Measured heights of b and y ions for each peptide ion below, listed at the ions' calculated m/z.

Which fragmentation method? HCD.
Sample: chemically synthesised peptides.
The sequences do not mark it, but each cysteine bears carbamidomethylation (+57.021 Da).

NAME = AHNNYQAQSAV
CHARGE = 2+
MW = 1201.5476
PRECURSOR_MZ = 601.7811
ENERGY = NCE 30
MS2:
(118.086 260) (y(1))
(189.123 360) (y(2))
(209.103 220) (b(2))
(276.155 250) (y(3))
(364.659 290) (b(6)(2+))
(400.178 360) (b(7)(2+))
(404.214 90) (y(4))
(437.189 180) (b(4))
(464.207 150) (b(8)(2+))
(507.723 360) (b(9)(2+))
(600.253 420) (b(5))
(728.311 999) (b(6))
(799.348 839) (b(7))
(927.407 340) (b(8))
(1014.439 180) (b(9))
(1085.476 110) (b(10))
END

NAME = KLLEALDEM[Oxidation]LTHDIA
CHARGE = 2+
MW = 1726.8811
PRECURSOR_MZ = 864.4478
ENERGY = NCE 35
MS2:
(242.186 487) (b(2))
(355.270 538) (b(3))
(455.225 973) (y(4))
(484.313 282) (b(4))
(530.273 26) (b(9)(2+))
(555.350 282) (b(5))
(556.273 384) (y(5))
(637.339 77) (b(11)(2+))
(668.434 282) (b(6))
(669.357 103) (y(6))
(705.869 103) (b(12)(2+))
(763.382 999) (b(13)(2+))
(783.461 282) (b(7))
(816.392 77) (y(7))
(819.924 77) (b(14)(2+))
(912.504 154) (b(8))
(945.435 128) (y(8))
(1059.539 103) (b(9))
(1060.462 205) (y(9))
(1172.623 77) (b(10))
(1173.546 128) (y(10))
(1244.583 179) (y(11))
(1273.671 128) (b(11))
(1373.625 77) (y(12))
(1486.709 77) (y(13))
END

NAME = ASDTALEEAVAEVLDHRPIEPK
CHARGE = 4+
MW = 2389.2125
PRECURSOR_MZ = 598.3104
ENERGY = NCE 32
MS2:
(147.113 30) (y(1))
(159.076 230) (b(2))
(244.166 390) (y(2))
(274.103 50) (b(3))
(373.208 20) (y(3))
(375.151 120) (b(4))
(401.900 10) (y(10)(3+))
(438.756 200) (y(7)(2+))
(446.188 80) (b(5))
(468.593 40) (y(12)(3+))
(496.270 40) (y(8)(2+))
(501.616 30) (y(13)(3+))
(525.295 20) (y(14)(3+))
(552.812 130) (y(9)(2+))
(559.272 60) (b(6))
(568.309 10) (y(15)(3+))
(583.345 80) (y(5))
(602.346 200) (y(10)(2+))
(649.018 40) (y(17)(3+))
(666.867 370) (y(11)(2+))
(672.697 20) (y(18)(3+))
(688.315 50) (b(7))
(702.386 999) (y(12)(2+))
(706.379 10) (y(19)(3+))
(739.446 40) (y(6))
(751.920 390) (y(13)(2+))
(787.438 350) (y(14)(2+))
(817.357 100) (b(8))
(851.960 500) (y(15)(2+))
(876.505 250) (y(7))
(888.395 80) (b(9))
(916.481 529) (y(16)(2+))
(973.023 260) (y(17)(2+))
(987.463 10) (b(10))
(991.532 80) (y(8))
(1008.542 140) (y(18)(2+))
(1059.066 10) (y(19)(2+))
(1104.616 60) (y(9))
(1203.684 20) (y(10))
(1403.764 10) (y(12))
END

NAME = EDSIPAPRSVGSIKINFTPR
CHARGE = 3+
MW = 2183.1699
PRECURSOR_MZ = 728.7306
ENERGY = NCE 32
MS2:
(175.119 10) (y(1))
(245.077 60) (b(2))
(272.172 10) (y(2))
(332.109 180) (b(3))
(373.219 10) (y(3))
(438.259 30) (y(7)(2+))
(520.288 30) (y(4))
(634.331 110) (y(5))
(747.415 120) (y(6))
(786.454 40) (y(14)(2+))
(821.973 30) (y(15)(2+))
(870.499 999) (y(16)(2+))
(875.510 40) (y(7))
(927.041 30) (y(17)(2+))
(970.557 70) (y(18)(2+))
(1028.071 10) (y(19)(2+))
(1196.591 20) (b(12))
(1309.675 10) (b(13))
END

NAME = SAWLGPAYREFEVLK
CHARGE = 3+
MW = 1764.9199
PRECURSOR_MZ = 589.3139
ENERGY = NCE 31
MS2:
(147.113 100) (y(1))
(159.076 90) (b(2))
(260.197 100) (y(2))
(345.156 170) (b(3))
(359.265 40) (y(3))
(458.240 20) (b(4))
(626.340 180) (y(10)(2+))
(654.851 999) (y(11)(2+))
(711.393 709) (y(12)(2+))
(804.433 340) (y(13)(2+))
(839.951 20) (y(14)(2+))
(1308.695 30) (y(11))
END

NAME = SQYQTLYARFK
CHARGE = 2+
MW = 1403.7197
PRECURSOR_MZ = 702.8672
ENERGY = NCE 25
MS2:
(147.113 70) (y(1))
(216.098 999) (b(2))
(294.181 100) (y(2))
(379.161 240) (b(3))
(450.282 120) (y(3))
(507.220 90) (b(4))
(513.790 60) (y(8)(2+))
(521.319 250) (y(4))
(556.280 60) (b(9)(2+))
(595.322 729) (y(9)(2+))
(608.267 90) (b(5))
(629.814 20) (b(10)(2+))
(659.351 70) (y(10)(2+))
(684.383 549) (y(5))
(721.352 60) (b(6))
(797.467 300) (y(6))
(884.415 20) (b(7))
(898.515 500) (y(7))
(955.452 10) (b(8))
(1026.573 310) (y(8))
(1111.553 60) (b(9))
(1189.636 410) (y(9))
(1258.621 40) (b(10))
END

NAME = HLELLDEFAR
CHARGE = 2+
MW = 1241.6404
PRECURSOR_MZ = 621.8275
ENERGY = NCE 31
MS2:
(175.119 120) (y(1))
(246.156 20) (y(2))
(251.150 999) (b(2))
(380.193 160) (b(3))
(393.224 90) (y(3))
(493.277 100) (b(4))
(522.267 280) (y(4))
(606.361 40) (b(5))
(637.294 150) (y(5))
(721.388 50) (b(6))
(750.378 200) (y(6))
(850.430 30) (b(7))
(863.462 290) (y(7))
(992.505 909) (y(8))
(997.499 20) (b(8))
(1105.589 410) (y(9))
END

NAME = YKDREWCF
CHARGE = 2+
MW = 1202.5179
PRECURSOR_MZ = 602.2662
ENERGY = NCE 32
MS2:
(166.086 440) (y(1))
(292.166 160) (b(2))
(326.117 370) (y(2))
(439.711 120) (b(6)(2+))
(519.727 300) (b(7)(2+))
(520.735 280) (y(7)(2+))
(692.336 140) (b(5))
(797.340 200) (y(5))
(878.416 320) (b(6))
(912.367 999) (y(6))
(1040.462 260) (y(7))
END

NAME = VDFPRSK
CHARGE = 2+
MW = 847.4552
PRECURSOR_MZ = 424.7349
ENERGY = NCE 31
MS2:
(147.113 20) (y(1))
(215.103 340) (b(2))
(234.145 20) (y(2))
(244.153 60) (y(4)(2+))
(317.687 350) (y(5)(2+))
(375.201 70) (y(6)(2+))
(390.246 50) (y(3))
(487.299 999) (y(4))
(634.367 999) (y(5))
(749.394 769) (y(6))
END

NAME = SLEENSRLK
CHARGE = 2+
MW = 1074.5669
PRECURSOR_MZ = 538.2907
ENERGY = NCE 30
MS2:
(147.113 120) (y(1))
(201.123 500) (b(2))
(260.197 40) (y(2))
(330.166 120) (b(3))
(373.711 30) (y(6)(2+))
(416.298 30) (y(3))
(438.233 460) (y(7)(2+))
(459.209 30) (b(4))
(494.775 200) (y(8)(2+))
(503.330 110) (y(4))
(617.373 320) (y(5))
(746.416 539) (y(6))
(816.385 70) (b(7))
(875.458 999) (y(7))
(929.469 70) (b(8))
END

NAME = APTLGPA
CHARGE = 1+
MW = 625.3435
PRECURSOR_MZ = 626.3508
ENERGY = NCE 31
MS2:
(169.097 260) (b(2))
(187.108 939) (y(2))
(244.129 549) (y(3))
(270.145 999) (b(3))
(357.213 160) (y(4))
(383.229 460) (b(4))
(440.250 899) (b(5))
(555.314 340) (y(6))
END

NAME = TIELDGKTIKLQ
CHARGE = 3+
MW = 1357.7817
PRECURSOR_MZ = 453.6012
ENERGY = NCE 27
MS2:
(147.076 170) (y(1))
(215.139 360) (b(2))
(260.160 100) (y(2))
(344.182 30) (b(3))
(388.255 70) (y(3))
(394.255 130) (y(7)(2+))
(451.769 100) (y(8)(2+))
(501.340 40) (y(4))
(508.311 160) (y(9)(2+))
(572.832 999) (y(10)(2+))
(602.387 110) (y(5))
(629.374 120) (y(11)(2+))
(757.409 20) (b(7))
(787.504 30) (y(7))
(902.531 40) (y(8))
END